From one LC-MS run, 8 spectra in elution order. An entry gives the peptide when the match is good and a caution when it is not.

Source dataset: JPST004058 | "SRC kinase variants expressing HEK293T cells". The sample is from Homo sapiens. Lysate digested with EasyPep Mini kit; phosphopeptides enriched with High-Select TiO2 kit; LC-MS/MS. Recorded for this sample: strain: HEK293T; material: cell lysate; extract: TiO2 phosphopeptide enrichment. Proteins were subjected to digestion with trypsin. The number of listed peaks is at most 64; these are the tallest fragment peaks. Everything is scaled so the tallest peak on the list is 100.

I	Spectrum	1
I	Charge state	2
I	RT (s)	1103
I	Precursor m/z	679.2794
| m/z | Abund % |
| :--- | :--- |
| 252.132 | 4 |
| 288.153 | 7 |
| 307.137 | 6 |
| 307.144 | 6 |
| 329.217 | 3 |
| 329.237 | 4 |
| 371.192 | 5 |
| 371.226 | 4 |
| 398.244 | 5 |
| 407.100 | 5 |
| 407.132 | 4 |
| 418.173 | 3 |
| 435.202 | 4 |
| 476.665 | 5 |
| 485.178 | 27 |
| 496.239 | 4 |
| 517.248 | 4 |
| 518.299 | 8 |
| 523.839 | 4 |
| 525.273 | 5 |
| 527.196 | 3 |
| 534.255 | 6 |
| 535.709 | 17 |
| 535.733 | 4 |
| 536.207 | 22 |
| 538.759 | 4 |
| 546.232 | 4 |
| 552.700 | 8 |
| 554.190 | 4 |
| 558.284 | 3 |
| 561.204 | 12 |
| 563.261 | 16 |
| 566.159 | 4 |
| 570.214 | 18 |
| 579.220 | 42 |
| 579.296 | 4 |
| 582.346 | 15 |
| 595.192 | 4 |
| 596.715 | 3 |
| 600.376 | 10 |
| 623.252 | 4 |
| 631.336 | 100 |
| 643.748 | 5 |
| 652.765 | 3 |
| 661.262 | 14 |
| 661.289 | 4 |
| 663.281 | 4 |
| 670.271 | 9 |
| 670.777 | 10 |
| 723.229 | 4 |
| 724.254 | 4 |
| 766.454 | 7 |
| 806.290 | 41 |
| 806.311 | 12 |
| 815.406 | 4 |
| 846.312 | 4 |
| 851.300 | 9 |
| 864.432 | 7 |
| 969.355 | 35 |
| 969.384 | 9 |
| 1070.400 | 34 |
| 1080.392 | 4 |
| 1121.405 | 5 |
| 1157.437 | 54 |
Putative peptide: SLSTYY(ph)QQC(cam)K
Probability correct: 0.99
Other possibilities: none found
Modifications: phosphorylation on Y6 and carbamidomethylation on C9; Monoisotopic mass: 1356.5421 Da; Explained intensity: 53%; Backbone bonds with an ion: 7 of 9; From protein: Mitogen-activated protein kinase kinase kinase 7 (MAP3K7, O43318); Residues whose order the peaks leave open: S1-L2, C9-K10
Explained peaks: {"1157.437": "y8", "579.220": "y8(2+)", "806.290": "y5", "969.355": "y6", "1070.400": "y7", "485.178": "y6(2+)", "536.207": "y7(2+) M+1", "570.214": "y8-18(2+)", "535.709": "y7(2+)", "563.261": "y4", "670.777": "precursor-18(2+) M+1", "670.271": "precursor-18(2+)", "288.153": "b3", "307.144": "y2", "534.255": "b5-18", "407.100": "internal YY(ph)", "371.192": "b4-18", "476.665": "y6-17(2+)", "546.232": "y4-17", "435.202": "y3", "418.173": "y3-17", "527.196": "y7-17(2+)"}

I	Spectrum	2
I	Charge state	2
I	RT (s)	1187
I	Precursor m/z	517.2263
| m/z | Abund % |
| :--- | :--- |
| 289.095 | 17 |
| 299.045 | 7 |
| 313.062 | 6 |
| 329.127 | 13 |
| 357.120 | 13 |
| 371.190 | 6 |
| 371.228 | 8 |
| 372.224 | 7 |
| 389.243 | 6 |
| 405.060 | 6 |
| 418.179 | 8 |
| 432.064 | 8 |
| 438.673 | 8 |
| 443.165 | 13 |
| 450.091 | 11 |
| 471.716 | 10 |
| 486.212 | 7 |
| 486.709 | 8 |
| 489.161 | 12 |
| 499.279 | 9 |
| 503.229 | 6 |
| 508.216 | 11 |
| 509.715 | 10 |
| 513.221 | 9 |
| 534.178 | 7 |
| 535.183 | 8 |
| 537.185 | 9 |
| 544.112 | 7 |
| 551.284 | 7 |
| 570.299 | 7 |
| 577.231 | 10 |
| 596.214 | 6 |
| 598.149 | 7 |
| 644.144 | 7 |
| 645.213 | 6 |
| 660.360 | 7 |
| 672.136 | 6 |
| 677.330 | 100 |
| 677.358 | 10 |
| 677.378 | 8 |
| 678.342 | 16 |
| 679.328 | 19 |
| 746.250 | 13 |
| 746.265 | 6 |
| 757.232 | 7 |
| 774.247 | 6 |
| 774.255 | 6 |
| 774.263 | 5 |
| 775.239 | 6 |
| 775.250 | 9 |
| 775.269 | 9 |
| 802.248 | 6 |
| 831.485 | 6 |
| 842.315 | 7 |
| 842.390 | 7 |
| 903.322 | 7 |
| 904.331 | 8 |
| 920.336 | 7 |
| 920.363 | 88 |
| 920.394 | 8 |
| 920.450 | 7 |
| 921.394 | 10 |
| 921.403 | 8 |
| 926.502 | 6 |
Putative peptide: LY(ph)C(cam)QELK
Probability correct: 0.90
Other possibilities: none found
Modifications: phosphorylation on Y2 and carbamidomethylation on C3; Monoisotopic mass: 1032.4351 Da; Explained intensity: 38%; Backbone bonds with an ion: 4 of 6; From protein: Guanine nucleotide-binding protein-like 3 (GNL3, Q9BVP2); Residues whose order the peaks leave open: C3-Q4, L6-K7
Explained peaks: {"677.330": "y5", "920.363": "y6", "329.127": "a2", "357.120": "b2", "489.161": "a3", "371.228": "y3-18", "757.232": "b5-17", "774.255": "b5", "645.213": "b4", "746.265": "a5", "389.243": "y3"}

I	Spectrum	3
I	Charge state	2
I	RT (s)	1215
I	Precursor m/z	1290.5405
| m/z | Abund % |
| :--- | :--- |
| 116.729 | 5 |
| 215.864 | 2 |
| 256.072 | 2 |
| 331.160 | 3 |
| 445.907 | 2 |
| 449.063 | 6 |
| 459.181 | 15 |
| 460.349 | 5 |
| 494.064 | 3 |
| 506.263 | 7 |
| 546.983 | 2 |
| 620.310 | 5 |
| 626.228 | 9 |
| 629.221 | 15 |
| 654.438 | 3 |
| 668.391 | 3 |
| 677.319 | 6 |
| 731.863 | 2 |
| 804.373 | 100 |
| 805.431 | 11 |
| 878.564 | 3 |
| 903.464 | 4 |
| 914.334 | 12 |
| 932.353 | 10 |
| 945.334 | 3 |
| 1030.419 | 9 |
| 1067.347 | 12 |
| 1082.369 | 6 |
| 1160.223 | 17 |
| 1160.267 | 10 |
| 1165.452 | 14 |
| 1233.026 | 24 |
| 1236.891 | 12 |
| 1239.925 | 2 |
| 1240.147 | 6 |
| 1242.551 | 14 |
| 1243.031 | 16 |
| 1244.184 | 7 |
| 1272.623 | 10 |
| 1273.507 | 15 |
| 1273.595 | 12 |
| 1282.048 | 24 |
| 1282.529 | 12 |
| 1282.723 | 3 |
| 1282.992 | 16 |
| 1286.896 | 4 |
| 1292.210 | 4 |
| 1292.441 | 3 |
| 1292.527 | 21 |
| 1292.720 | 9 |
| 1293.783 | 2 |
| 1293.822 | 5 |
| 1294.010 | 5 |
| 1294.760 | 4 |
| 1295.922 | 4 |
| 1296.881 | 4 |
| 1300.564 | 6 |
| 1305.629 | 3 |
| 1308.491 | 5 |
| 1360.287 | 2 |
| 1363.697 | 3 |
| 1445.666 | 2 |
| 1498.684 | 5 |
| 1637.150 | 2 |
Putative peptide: QENSSNSS(ph)PAPEPNSAVPSDGTEAK
Probability correct: 0.35
Other possibilities: QENSSNS(ph)SPAPEPNSAVPSDGTEAK (0.15); QENSS(ph)NSSPAPEPNSAVPSDGTEAK (0.05)
Same sequence; the site is what is uncertain.
Explained peaks under the best match: {"804.373": "y8", "1282.048": "precursor-17(2+)", "459.181": "b4", "1272.623": "y13", "1082.369": "b10", "1308.491": "b12", "1498.684": "y15"}

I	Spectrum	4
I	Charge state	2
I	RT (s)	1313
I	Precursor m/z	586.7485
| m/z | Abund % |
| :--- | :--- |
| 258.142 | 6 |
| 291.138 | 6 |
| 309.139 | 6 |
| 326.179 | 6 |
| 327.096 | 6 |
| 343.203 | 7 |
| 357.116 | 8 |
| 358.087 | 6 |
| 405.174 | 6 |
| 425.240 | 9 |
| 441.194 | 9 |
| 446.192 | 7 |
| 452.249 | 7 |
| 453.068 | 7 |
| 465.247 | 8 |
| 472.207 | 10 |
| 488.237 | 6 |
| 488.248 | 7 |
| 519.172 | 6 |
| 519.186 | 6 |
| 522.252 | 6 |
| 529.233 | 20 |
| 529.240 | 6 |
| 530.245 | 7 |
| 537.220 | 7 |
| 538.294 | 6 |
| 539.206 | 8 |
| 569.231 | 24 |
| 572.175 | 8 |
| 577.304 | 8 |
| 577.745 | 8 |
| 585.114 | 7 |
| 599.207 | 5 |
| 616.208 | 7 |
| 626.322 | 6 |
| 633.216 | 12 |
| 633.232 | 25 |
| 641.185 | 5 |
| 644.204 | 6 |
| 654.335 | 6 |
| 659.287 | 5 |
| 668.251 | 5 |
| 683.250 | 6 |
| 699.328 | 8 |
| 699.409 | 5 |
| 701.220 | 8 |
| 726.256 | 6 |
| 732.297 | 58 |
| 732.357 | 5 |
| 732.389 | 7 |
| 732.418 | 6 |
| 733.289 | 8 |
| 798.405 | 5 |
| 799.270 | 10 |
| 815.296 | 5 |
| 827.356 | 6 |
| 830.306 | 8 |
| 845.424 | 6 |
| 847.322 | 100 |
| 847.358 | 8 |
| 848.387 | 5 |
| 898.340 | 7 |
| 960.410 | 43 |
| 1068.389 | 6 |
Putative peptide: DPIDVNY(ph)EK
Probability correct: 0.99
Other possibilities: none found
Modifications: phosphorylation on Y7; Monoisotopic mass: 1171.4798 Da; Explained intensity: 47%; Backbone bonds with an ion: 6 of 8; From protein: Poly [ADP-ribose] polymerase 1 (PARP1, P09874); Residues whose order the peaks leave open: Y7-K9
Explained peaks: {"847.322": "y6", "732.297": "y5", "960.410": "y7", "633.232": "y4", "529.233": "y8(2+)", "425.240": "internal PIDV", "441.194": "b4", "577.745": "precursor-18(2+)", "830.306": "y6-17", "572.175": "internal DVNY(ph)", "616.208": "y4-17", "258.142": "y2-18", "522.252": "b5-18", "519.186": "y3"}

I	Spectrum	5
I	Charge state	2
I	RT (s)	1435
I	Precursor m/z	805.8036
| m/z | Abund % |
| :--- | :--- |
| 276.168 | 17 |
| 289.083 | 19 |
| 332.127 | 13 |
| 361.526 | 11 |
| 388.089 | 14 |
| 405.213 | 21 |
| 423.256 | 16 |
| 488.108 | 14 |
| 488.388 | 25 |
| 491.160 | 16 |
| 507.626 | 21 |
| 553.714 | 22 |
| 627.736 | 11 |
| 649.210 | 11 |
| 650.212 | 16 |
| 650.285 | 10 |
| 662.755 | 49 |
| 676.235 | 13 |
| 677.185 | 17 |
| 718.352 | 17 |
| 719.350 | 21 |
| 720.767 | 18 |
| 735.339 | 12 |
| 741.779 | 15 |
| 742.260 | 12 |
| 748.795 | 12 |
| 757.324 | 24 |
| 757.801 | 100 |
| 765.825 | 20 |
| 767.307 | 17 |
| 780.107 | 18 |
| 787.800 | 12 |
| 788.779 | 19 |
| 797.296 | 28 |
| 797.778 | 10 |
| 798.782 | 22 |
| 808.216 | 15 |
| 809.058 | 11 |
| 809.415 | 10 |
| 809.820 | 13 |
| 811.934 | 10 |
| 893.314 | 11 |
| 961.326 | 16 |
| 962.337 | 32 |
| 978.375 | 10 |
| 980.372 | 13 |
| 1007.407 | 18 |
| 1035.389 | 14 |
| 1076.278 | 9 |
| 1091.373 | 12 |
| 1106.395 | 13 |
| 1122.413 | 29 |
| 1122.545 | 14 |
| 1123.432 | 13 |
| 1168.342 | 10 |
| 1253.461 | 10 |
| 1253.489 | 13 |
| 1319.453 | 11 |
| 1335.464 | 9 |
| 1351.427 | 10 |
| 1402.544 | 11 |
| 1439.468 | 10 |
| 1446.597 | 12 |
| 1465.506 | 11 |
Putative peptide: KFEDEY(ph)SEY(ph)LK
Probability correct: 0.75
Other possibilities: KFEDEY(ph)S(ph)EYLK (0.10)
Same sequence; the site is what is uncertain.
From protein: Peptidyl-prolyl cis-trans isomerase-like 3 (PPIL3, Q9H2H8)
Explained peaks under the best match: {"962.337": "y6", "797.296": "precursor-17(2+)", "405.213": "b3", "276.168": "b2", "961.326": "b7-18", "1091.373": "y7", "1465.506": "y10-17", "1351.427": "b9", "1335.464": "y9"}

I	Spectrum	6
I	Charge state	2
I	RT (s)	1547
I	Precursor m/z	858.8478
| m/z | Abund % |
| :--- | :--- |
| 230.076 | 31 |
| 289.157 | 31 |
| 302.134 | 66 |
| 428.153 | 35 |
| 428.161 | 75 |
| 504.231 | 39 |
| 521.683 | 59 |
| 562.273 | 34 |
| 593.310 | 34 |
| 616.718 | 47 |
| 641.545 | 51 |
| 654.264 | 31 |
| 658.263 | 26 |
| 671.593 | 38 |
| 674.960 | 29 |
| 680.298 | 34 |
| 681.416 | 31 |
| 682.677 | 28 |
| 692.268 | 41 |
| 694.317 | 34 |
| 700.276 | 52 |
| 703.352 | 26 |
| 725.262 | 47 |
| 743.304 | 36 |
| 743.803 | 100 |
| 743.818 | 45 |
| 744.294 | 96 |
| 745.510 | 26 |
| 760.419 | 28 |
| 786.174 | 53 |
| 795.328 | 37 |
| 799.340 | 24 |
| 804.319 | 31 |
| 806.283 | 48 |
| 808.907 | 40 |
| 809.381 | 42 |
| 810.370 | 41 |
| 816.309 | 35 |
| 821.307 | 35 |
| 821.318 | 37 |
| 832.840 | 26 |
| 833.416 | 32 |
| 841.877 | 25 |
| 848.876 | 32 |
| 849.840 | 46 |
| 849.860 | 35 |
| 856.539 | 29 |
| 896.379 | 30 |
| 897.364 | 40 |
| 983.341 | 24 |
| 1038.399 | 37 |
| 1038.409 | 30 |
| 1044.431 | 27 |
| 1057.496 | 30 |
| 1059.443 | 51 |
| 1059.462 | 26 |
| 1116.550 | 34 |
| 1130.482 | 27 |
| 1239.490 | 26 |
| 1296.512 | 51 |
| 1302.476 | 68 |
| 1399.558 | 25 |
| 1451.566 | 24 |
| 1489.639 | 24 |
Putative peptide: TEALY(ph)YTDDTAM(ox)AR
Probability correct: 0.99
Other possibilities: none found
Modifications: phosphorylation on Y5 and oxidation on M12; Monoisotopic mass: 1715.6750 Da; Explained intensity: 19%; Backbone bonds with an ion: 7 of 13; From protein: ADP-ribosylhydrolase ARH3 (ADPRS, Q9NX46); Residues whose order the peaks leave open: T1-E2, D9-R14
Explained peaks: {"743.803": "y12(2+)", "1302.476": "y10", "302.134": "b3", "1059.443": "y9", "849.840": "precursor-18(2+)", "795.328": "y7", "821.307": "b6", "680.298": "y6", "896.379": "y8"}

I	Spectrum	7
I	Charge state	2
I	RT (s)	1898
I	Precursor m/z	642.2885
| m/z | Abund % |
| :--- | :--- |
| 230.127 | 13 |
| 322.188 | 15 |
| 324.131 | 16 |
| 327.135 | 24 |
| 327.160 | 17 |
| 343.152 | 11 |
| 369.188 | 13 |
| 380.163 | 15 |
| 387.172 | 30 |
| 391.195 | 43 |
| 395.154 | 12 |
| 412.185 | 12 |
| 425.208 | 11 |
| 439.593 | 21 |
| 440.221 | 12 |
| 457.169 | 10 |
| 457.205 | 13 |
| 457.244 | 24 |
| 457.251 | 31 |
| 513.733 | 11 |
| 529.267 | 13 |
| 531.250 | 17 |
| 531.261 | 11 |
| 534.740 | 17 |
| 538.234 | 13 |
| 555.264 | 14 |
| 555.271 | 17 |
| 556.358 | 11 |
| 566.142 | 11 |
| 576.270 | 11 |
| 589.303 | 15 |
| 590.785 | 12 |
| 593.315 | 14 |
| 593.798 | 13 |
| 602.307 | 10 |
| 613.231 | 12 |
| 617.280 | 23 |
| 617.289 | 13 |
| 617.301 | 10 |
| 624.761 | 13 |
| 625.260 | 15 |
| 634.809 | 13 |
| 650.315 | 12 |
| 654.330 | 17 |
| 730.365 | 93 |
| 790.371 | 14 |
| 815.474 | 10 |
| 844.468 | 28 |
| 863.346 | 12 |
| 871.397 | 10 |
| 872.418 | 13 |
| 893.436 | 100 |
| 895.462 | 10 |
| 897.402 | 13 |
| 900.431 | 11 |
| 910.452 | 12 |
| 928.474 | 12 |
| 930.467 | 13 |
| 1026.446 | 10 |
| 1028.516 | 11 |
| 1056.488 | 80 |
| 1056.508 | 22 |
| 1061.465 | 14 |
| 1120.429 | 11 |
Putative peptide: WAEDQNS(ph)LLK
Probability correct: 0.90
Other possibilities: none found
Modifications: phosphorylation on S7; Monoisotopic mass: 1282.5595 Da; Explained intensity: 13%; Backbone bonds with an ion: 3 of 9; Residues whose order the peaks leave open: W1-A2, D4-Q5, N6-K10
Explained peaks: {"387.172": "b3", "654.330": "y5", "593.315": "precursor-98(2+)", "230.127": "a2", "897.402": "y7", "613.231": "b5-17", "928.474": "y8-98", "556.358": "y5-98", "513.733": "y8(2+)", "1120.429": "b9-17", "1026.446": "y8"}

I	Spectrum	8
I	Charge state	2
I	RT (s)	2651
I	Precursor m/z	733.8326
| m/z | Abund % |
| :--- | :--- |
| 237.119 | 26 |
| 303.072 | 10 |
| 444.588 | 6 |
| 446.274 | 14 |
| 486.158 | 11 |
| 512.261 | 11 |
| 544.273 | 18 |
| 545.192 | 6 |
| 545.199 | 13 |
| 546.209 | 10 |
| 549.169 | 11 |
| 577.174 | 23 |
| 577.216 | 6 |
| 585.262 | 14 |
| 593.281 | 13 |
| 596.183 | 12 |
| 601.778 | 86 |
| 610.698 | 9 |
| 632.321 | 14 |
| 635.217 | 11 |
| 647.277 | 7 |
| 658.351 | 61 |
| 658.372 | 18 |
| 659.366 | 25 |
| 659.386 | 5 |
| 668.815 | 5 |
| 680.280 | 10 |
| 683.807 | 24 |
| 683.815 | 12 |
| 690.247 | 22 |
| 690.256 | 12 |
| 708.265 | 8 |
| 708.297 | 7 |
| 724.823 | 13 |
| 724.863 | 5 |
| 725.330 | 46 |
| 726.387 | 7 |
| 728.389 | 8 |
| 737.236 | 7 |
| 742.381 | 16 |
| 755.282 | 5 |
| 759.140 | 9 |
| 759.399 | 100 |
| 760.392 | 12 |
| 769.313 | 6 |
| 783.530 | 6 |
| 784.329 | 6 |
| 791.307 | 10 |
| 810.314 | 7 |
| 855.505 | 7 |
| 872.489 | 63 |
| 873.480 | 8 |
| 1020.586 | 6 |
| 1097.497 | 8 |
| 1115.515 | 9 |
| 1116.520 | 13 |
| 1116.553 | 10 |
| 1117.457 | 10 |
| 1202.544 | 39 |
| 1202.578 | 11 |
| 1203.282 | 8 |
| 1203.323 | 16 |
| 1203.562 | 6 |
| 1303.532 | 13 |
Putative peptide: TYSY(ph)LTPDLWK
Probability correct: 0.99
Other possibilities: none found
Modifications: phosphorylation on Y4; Monoisotopic mass: 1465.6530 Da; Explained intensity: 48%; Backbone bonds with an ion: 6 of 10; From protein: Small ribosomal subunit protein uS5 (RPS2, P15880); Residues whose order the peaks leave open: T1-Y2, P7-D8, L9-K11
Explained peaks: {"759.399": "y6", "601.778": "y9(2+)", "872.489": "y7", "658.351": "y5", "1202.544": "y9", "577.174": "b4-18", "544.273": "y4-17", "742.381": "y6-17", "446.274": "y3", "545.199": "internal SY(ph)LT", "724.823": "precursor-18(2+)", "690.256": "b5-18", "791.307": "b6-18", "1115.515": "y8", "708.265": "b5", "1097.497": "y8-18"}